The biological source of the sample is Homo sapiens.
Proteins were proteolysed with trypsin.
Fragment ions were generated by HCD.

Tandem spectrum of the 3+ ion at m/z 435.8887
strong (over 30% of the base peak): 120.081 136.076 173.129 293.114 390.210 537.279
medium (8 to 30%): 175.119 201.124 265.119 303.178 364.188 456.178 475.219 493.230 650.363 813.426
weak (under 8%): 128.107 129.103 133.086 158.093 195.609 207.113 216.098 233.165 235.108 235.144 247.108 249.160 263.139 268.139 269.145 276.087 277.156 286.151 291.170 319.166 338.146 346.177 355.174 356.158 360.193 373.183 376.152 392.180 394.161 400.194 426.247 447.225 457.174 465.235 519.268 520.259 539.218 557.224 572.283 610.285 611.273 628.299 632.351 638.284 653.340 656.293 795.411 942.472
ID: TVYEYLFSQR
Posterior probability: 99%
Modified residues: none | Precursor mass error: +3.2 ppm | Matched intensity: 89% | From protein: Growth/differentiation factor 5 (GDF5, P43026) | Position in protein: 368-377
Explained peaks: 175.12 (y1), 303.18 (y2), 390.21 (y3), 195.61 (y3^2), 537.28 (y4), 269.15 (y4^2), 650.36 (y5), 813.43 (y6), 942.47 (y7), 201.12 (b2), 364.19 (b3), 493.23 (b4), 656.29 (b5), 158.09 (y1-NH3), 286.15 (y2-NH3), 373.18 (y3-NH3), 519.27 (y4-H2O), 632.35 (y5-H2O), 795.41 (y6-H2O), 346.18 (b3-H2O), 475.22 (b4-H2O), 638.28 (b5-H2O), 173.13 (a2), 465.24 (a4), 628.30 (a5), 207.11 (int FS-CO), 216.10 (int SQ), 235.11 (int FS), 235.14 (int VY-CO), 249.16 (int YL-CO), 263.14 (int VY), 265.12 (int YE-CO), 277.16 (int YL), 293.11 (int YE), 392.18 (int VYE), 456.18 (int YEY), 120.08 (Imm-F), 136.08 (Imm-Y)